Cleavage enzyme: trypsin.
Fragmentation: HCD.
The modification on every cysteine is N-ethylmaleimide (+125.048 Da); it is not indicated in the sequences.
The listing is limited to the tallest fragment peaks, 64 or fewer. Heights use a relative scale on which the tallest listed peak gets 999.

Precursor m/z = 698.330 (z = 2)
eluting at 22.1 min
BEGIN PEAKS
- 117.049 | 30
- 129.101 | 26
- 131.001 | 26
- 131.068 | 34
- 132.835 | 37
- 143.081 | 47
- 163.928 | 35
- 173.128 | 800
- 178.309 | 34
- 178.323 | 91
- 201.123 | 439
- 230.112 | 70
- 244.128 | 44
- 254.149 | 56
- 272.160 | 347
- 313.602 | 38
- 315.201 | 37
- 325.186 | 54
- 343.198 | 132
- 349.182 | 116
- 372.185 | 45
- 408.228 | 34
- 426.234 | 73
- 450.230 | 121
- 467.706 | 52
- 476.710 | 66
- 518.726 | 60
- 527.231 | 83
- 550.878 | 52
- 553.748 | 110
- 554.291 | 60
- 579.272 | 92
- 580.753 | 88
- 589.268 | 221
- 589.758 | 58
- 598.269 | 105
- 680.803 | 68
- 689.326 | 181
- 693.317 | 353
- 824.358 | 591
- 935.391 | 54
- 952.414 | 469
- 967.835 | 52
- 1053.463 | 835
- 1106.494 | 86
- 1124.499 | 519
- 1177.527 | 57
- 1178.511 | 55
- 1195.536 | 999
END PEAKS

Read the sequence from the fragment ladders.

The precursor at m/z 698.330, charge 2+, has a neutral mass of 1394.645 Da.

The y ladder begins at 19.018 (water plus a proton) and is read from the C-terminus:
y 349.182: +330.164 = residues not identified by this step
y 450.230: +101.048 = T
y 579.272: +129.042 = E
y 693.317: +114.045 = N
y 824.358: +131.041 = M
y 952.414: +128.056 = Q
y 1053.463: +101.049 = T
y 1124.499: +71.036 = A
y 1195.536: +71.037 = A
MH+ minus the last y ion: 200.12 = a gap, perhaps L/I + S, or T + V

Beginning at a proton (1.007), read the b ions from the N-terminus:
b2 201.123: +200.116 = a gap, perhaps L/I + S, or T + V
b3 272.160: +71.037 = A
b4 343.198: +71.038 = A

So far the sequence reads [200.116]AATQMNET[330.164], with masses in place of the unread parts.

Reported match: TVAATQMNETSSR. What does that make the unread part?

TV accounts for the 200.116 gap (calc. 200.116).
SSR accounts for the 330.164 gap (calc. 330.165).
Total: 1394.646 Da calculated, 1394.645 Da from the precursor.

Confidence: near certain
Assignments: 349.182 is y3 | 450.230 is y4 | 579.272 is y5 | 693.317 is y6 | 824.358 is y7 | 952.414 is y8 | 476.710 is y8++ | 1053.463 is y9 | 527.231 is y9++ | 1124.499 is y10 | 1195.536 is y11 | 598.269 is y11++ | 201.123 is b2 | 272.160 is b3 | 343.198 is b4 | 935.391 is y8-NH3 | 467.706 is y8-H2O++ | 518.726 is y9-NH3++ | 1106.494 is y10-H2O | 553.748 is y10-H2O++ | 1177.527 is y11-H2O | 1178.511 is y11-NH3 | 589.268 is y11-H2O++ | 589.758 is y11-NH3++ | 254.149 is b3-H2O | 325.186 is b4-H2O | 426.234 is b5-H2O | 554.291 is b6-H2O | 173.128 is a2 | 315.201 is a4 | 689.326 is parent-H2O++ | 143.081 is internal AA | 230.112 is internal TQ | 244.128 is internal AAT | 372.185 is internal AATQ